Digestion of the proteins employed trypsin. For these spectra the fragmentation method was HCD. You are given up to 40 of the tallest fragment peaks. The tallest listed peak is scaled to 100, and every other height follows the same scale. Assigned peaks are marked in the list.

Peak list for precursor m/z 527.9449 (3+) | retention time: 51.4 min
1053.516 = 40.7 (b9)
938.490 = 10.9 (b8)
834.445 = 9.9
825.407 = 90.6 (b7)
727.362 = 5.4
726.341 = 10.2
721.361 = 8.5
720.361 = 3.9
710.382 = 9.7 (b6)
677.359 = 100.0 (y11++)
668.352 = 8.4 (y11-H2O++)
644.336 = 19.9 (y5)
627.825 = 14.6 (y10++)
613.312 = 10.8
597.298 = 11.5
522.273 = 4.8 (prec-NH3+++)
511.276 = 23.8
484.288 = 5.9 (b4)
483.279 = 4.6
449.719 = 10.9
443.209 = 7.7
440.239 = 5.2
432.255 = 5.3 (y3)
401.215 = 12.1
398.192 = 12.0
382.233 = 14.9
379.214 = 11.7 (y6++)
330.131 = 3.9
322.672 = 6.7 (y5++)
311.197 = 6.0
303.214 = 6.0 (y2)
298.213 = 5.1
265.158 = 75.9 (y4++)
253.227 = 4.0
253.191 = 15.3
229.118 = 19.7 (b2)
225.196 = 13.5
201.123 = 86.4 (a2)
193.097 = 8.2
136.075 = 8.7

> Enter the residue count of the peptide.
The peptide is 13 residues long.

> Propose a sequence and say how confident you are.
DIVRPEDLDPERK
Confidence: high, 99%

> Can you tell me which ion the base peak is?
The m/z 677.359 peak is y11++, meaning the last 11 residues (VRPEDLDPERK), charge 2+.

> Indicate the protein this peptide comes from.
BY PROTMAP: gi|342321539|gb|EGU13472.1| GTP binding protein 4 [Rhodotorula glutinis ATCC 204091] (FGENESH: predicted gene_8.279, A0A0K3CHX8, Rhodotorula toruloides), residues 292 to 304 (not unique: other genes encoding it, 2).

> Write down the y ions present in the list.
y2, y3, y4, y5, y6, y10 and y11.